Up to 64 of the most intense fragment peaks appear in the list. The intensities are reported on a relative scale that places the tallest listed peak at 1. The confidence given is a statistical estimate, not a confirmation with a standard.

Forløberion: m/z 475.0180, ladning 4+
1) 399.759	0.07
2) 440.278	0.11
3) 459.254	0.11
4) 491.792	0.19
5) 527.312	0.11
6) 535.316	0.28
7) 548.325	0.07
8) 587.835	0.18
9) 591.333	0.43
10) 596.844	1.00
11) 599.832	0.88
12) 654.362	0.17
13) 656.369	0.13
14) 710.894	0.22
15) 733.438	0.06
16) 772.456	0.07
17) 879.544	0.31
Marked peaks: y7 = 879.54; y7²⁺ = 440.28; y9²⁺ +SE = 548.33; y10²⁺ +P = 596.84; y11²⁺ +D = 654.36; y12²⁺ +L = 710.89; y10-H2O²⁺ = 587.84; b4-H2O = 459.25; internal-PKHEKL = 733.44
Peptide: ILSYLDPSEPKHEKLK
Probability: 0.90
Mods: none
Theoretical neutral mass: 1896.0357 Da
Mass error: +3.8 ppm
Observed mass: 1896.043 Da

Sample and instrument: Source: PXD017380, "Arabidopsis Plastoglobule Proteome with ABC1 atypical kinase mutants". Organism of origin: Arabidopsis thaliana. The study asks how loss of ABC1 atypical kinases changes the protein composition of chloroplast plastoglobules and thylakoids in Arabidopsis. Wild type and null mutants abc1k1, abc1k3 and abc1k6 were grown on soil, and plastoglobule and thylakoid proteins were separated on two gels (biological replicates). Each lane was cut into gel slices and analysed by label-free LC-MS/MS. Experimental condition: strain: Col-0; time: 2.5 weeks growth; medium: soil, 16 hour photoperiod. For digestion, trypsin was used. The measurements were made on Q Exactive.